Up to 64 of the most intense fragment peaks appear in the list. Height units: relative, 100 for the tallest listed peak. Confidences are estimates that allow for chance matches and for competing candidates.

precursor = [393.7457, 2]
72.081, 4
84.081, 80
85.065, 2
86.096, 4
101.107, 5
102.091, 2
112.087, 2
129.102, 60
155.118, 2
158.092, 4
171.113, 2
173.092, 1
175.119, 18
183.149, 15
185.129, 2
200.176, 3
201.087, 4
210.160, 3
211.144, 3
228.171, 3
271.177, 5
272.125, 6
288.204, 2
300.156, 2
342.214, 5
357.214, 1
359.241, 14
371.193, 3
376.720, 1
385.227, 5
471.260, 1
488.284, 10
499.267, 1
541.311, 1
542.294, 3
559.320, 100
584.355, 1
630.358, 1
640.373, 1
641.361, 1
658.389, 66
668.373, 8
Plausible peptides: {"KVAEALR": "almost certain"}
Modified residues: none | Formula: C34H63N11O10 | Calculated monoisotopic mass: 785.4759 Da | Mass error: +1.2 ppm | Share of listed intensity explained: 78% | Species: Toxoplasma gondii | Order taken from the database: none
Fragment matches:
72.081, 4 = immonium V
84.081, 80 = immonium K-NH3
85.065, 2 = ?
86.096, 4 = immonium L/I
101.107, 5 = a1
102.091, 2 = ?
112.087, 2 = immonium R-NH3
129.102, 60 = ?
155.118, 2 = ?
158.092, 4 = y1-NH3
171.113, 2 = internal-VA
173.092, 1 = internal-AE-CO
175.119, 18 = y1
183.149, 15 = ?
185.129, 2 = internal-AL
200.176, 3 = a2
201.087, 4 = internal-AE
210.160, 3 = b2-H2O
211.144, 3 = b2-NH3
228.171, 3 = b2
271.177, 5 = y2-NH3
272.125, 6 = internal-AEA
288.204, 2 = y2
300.156, 2 = internal-VAE
342.214, 5 = y3-NH3
357.214, 1 = ?
359.241, 14 = y3
371.193, 3 = internal-VAEA
376.720, 1 = ?
385.227, 5 = ?
471.260, 1 = y4-NH3
488.284, 10 = y4
499.267, 1 = ?
541.311, 1 = y5-H2O
542.294, 3 = y5-NH3
559.320, 100 = y5
584.355, 1 = ?
630.358, 1 = ?
640.373, 1 = y6-H2O
641.361, 1 = y6-NH3
658.389, 66 = y6
668.373, 8 = ?

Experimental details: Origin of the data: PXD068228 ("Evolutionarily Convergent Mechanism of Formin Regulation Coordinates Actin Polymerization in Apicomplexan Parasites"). The sample was sourced from Toxoplasma gondii ME49. Sample conditions: strain: ME49; extract: in-gel tryptic digest. enzyme=trypsin. MS used: Orbitrap Eclipse.